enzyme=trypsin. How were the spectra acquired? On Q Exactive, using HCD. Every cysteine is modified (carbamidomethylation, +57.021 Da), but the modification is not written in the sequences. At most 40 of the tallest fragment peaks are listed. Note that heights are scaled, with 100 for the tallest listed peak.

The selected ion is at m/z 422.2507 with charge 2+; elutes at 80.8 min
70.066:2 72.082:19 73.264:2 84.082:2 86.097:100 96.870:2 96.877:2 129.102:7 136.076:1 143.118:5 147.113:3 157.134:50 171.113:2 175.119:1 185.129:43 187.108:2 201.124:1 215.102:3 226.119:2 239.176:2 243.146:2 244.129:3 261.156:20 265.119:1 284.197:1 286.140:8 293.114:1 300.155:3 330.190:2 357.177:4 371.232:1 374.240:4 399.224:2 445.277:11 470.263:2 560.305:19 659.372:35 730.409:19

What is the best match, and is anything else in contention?
IADVQAVK
Certainty: 90%

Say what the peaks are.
{"147.11": "y(1) +K", "445.28": "y(4) +QAV", "659.37": "y(6) +DV", "330.19": "y(6)^2", "730.41": "y(7) +A", "185.13": "b(2) +IA", "300.16": "b(3) +D", "399.22": "b(4) +V", "129.10": "y(1)-18", "157.13": "a(2)", "371.23": "a(4)", "143.12": "int AV-28", "171.11": "int AV", "187.11": "int DV-28", "215.10": "int DV", "286.14": "int ADV", "72.08": "immonium V", "84.08": "immonium K-17", "86.10": "immonium L/I"}